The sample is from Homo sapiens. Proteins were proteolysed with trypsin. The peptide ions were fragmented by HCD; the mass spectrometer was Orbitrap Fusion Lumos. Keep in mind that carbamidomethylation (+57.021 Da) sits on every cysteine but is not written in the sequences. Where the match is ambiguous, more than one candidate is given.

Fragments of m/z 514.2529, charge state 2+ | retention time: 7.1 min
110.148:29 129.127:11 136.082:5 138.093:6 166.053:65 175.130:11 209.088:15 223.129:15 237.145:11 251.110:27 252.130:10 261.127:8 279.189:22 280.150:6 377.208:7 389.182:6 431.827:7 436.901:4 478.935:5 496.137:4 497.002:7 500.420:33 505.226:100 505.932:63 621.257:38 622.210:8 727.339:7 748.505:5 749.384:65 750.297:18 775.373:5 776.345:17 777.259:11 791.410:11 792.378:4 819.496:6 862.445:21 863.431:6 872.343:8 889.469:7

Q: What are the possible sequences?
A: (+27.99)-HLKDEMAR
How sure: strong

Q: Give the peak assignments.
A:
- y3, 377.208
- y5, 621.257
- y6, 749.384
- y7, 862.445
- b2-H2O, 261.127
- b4-NH3, 505.226

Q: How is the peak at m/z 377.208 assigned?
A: The peak at m/z 377.208 comes from y3, that is, the last 3 residues (MAR), charge 1+.

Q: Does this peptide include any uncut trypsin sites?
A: Cleavage was missed after K3, for a total of 1.

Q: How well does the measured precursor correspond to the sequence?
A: Error in ppm: -0.4 (calculated m/z 514.2531).

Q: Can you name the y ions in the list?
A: y3, y5, y6 and y7.